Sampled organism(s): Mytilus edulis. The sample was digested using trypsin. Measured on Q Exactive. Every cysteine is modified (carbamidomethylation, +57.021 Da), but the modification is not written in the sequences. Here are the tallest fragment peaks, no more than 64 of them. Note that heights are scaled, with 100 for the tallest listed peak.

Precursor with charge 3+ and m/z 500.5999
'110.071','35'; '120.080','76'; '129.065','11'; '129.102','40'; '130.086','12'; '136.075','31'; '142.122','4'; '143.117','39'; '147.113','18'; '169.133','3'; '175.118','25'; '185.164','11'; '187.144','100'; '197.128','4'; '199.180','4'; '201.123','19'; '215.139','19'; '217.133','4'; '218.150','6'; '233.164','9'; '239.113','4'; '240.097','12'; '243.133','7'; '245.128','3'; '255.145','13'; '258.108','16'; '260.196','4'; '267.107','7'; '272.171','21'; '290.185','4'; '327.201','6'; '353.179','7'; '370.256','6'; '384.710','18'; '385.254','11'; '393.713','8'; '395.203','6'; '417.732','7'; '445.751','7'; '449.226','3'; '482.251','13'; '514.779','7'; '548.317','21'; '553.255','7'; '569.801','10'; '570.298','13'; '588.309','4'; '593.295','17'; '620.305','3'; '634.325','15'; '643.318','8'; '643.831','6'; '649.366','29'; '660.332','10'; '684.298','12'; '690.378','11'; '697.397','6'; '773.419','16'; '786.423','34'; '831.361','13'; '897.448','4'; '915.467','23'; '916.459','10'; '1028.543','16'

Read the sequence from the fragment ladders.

The precursor at m/z 500.5999 with charge 3+ has a neutral mass of 1498.778 Da.

y-ion ladder, read starting at the C-terminus, from H2O plus a proton (19.018):
y1 175.118: +156.100 = R
y2 272.171: +97.053 = P
y3 385.254: +113.083 = L/I
y4 548.317: +163.063 = Y
y5 649.366: +101.049 = T
y6 786.423: +137.057 = H
y7 915.467: +129.044 = E
y8 1028.543: +113.076 = L/I
Taking the last y ion from MH+ leaves 471.24 = an open gap

What the steps support is <gap 471.24>LEHTYLPR; they leave the rest open. Each L may be isoleucine.

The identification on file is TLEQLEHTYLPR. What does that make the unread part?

471.24: TLEQ, 471.233 by calculation
Calculated mass 1498.778 Da; observed 1498.778 Da.

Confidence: 99%
Explained peaks: 110.07 = immonium H, 136.08 = immonium Y, 175.12 = y1, 187.14 = a2, 197.13 = b2-H2O, 215.14 = b2, 239.11 = internal HT, 240.10 = internal EQ-H2O, 243.13 = internal LE, 255.15 = y2-NH3, 258.11 = internal EQ, 267.11 = internal EH, 272.17 = y2, 384.71 = y6-H2O++, 385.25 = y3, 393.71 = y6++, 449.23 = y7-H2O++, 514.78 = y8++, 548.32 = y4, 569.80 = y9-H2O++, 570.30 = y9-NH3++, 634.33 = y10-H2O++, 643.32 = y10++, 649.37 = y5, 786.42 = y6, 897.45 = y7-H2O, 915.47 = y7, 1028.54 = y8